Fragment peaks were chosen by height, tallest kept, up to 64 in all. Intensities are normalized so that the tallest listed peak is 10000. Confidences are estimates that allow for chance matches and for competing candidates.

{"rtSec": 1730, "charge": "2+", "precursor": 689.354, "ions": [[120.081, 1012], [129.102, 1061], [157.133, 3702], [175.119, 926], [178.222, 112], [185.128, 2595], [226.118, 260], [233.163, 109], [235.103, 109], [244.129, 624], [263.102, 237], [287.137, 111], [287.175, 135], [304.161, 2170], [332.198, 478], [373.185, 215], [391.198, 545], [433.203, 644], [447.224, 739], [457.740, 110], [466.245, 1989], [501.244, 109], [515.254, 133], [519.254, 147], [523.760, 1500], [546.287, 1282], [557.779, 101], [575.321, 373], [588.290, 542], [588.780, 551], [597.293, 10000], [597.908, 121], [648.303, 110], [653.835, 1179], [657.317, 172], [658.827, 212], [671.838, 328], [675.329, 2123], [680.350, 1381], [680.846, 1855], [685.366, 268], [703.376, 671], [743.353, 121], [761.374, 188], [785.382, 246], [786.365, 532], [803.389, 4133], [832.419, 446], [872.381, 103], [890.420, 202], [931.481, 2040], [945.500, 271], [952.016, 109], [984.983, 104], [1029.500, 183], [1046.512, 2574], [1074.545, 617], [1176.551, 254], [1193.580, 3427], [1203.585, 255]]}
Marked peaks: y1 +R (175.119), y2 +E (304.161), y3 +E (433.203), y4 +L (546.287), y5 +E (675.329), y6 +Q (803.389), y7 +K (931.481), y7 2+ (466.245), y8 +D (1046.512), y8 2+ (523.760), y9 +F (1193.580), y9 2+ (597.293), y10 2+ +I (653.835), b2 +AI (185.128), b3 +F (332.198), b4 +D (447.224), b5 +K (575.321), b6 +Q (703.376), b7 +E (832.419), b8 +L (945.500), b9 +E (1074.545), b10 +E (1203.585), y2-NH3 (287.137), y5-H2O (657.317), y6-H2O (785.382), y6-NH3 (786.365), y9-NH3 (1176.551), y9-H2O 2+ (588.290), y9-NH3 2+ (588.780), b6-H2O (685.366), a2 (157.133), p-H2O 2+ (680.350), p-NH3 2+ (680.846), DK internal (244.129), FD internal (263.102), FDK internal (391.198), FDKQ internal (519.254), imm F (120.081)
Proposed sequence: AIFDKQELEER
Conf.: confident, 99%
Modifications: none | Elemental formula: C60H96N16O21 | Calculated monoisotopic mass: 1376.6936 Da | Intensity explained: 93% | Measured neutral mass: 1376.693 Da | Order not fixed by the main ion series: none

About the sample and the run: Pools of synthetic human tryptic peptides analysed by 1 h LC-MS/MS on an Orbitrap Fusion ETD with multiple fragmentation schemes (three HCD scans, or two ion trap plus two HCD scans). Recorded for this sample: run type: standard. Frag. method: HCD. No biological sample was used; the peptides were synthesised.